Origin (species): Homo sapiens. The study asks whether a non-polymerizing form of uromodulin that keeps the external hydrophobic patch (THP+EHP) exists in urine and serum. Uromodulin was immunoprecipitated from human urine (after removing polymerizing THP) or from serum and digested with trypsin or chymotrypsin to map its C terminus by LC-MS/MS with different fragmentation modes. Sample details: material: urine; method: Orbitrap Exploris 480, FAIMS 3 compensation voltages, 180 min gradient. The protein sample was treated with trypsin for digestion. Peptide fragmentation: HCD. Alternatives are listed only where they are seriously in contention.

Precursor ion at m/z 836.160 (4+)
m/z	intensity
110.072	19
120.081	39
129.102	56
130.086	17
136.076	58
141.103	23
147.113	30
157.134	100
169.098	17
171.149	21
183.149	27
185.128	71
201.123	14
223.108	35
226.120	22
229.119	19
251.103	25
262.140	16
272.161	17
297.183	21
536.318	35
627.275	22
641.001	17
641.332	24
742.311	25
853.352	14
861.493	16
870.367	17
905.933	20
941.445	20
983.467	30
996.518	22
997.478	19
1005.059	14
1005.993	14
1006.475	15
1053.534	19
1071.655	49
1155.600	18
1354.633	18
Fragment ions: 147.11 (y1) | 262.14 (y2) | 627.28 (y4) | 742.31 (y5) | 870.37 (y6) | 1354.63 (y10) | 905.93 (y14^2) | 941.45 (y15^2) | 185.13 (b2) | 272.16 (b3) | 129.10 (y1-H2O) | 130.09 (y1-NH3) | 853.35 (y6-NH3) | 157.13 (a2) | 201.12 (LD-CO internal) | 223.11 (SY-CO internal) | 229.12 (LD internal) | 251.10 (SY internal) | 136.08 (immonium Y)
First choice: LASYLDKVQALEEANNDLENKIQDW[+15.9949]YDK 40%